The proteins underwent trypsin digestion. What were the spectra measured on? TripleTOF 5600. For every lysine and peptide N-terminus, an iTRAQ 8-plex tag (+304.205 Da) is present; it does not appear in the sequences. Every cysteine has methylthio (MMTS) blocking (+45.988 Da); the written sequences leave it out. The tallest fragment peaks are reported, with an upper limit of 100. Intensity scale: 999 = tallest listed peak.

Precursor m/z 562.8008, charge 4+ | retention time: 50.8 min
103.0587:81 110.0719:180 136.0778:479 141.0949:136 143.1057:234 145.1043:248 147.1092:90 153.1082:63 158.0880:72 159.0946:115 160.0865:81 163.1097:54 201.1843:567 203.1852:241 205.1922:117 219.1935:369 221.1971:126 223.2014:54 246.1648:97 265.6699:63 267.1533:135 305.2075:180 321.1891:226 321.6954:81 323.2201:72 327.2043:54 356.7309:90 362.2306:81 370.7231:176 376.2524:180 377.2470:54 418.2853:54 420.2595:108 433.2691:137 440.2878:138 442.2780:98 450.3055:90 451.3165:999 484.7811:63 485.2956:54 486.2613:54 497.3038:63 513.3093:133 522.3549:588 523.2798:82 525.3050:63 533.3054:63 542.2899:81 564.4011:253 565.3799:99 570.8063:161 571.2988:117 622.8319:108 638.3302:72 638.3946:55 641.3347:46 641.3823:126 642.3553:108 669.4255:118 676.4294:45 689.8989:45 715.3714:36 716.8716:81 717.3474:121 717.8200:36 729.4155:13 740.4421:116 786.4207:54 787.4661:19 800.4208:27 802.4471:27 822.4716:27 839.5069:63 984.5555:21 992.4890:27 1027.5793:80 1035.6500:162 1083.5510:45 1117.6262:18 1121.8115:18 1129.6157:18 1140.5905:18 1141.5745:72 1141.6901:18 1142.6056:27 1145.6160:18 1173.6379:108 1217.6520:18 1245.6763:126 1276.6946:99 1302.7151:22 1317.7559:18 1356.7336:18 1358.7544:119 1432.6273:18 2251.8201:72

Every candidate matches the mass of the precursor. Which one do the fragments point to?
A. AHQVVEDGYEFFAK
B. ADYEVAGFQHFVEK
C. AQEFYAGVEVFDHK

AHQVVEDGYEFFAK, labeled A.

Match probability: 0.99
Ions assigned:
ion	m/z
imm. H	110.0719
imm. Y	136.0778
b3^2	321.1891
int(QVV)	327.2043
b4^2	370.7231
b1	376.2524
b5^2	420.2595
y1	451.3165
b6^2	484.7811
b2	513.3093
y2	522.3549
b7^2	542.2899
b8^2	570.8063
y3	669.4255
b4	740.4421
b5-NH3	822.4716
b5	839.5069
b8	1140.5905